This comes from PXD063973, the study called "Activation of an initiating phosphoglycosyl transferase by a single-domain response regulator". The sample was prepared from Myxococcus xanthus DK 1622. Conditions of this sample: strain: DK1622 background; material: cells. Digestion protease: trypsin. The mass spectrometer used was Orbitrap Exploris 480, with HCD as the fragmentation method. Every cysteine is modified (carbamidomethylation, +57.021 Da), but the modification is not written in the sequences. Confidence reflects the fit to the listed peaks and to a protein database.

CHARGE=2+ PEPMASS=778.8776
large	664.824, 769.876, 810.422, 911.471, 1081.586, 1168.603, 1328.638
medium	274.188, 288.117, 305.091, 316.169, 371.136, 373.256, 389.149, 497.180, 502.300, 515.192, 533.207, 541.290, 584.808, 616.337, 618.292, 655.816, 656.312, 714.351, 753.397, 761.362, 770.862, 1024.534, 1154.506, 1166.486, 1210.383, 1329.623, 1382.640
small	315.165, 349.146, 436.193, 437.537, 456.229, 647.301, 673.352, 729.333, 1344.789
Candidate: EVCSGLTGHNEVVR
Estimated confidence: 0.99
Monoisotopic mass: 1555.7413 Da | Protein's organism: Myxococcus xanthus
Peak labels: {"274.188": "y2", "373.256": "y3", "502.300": "y4", "616.337": "y5", "753.397": "y6", "810.422": "y7", "911.471": "y8", "1081.586": "y10", "541.290": "y10++", "1168.603": "y11", "584.808": "y11++", "1328.638": "y12", "664.824": "y12++", "714.351": "y13++", "389.149": "b3", "533.207": "b5", "1382.640": "b13", "655.816": "y12-H2O++", "656.312": "y12-NH3++", "371.136": "b3-H2O", "515.192": "b5-H2O", "729.333": "b7-H2O", "1166.486": "b11-H2O", "769.876": "p-H2O++", "305.091": "internal CSG"}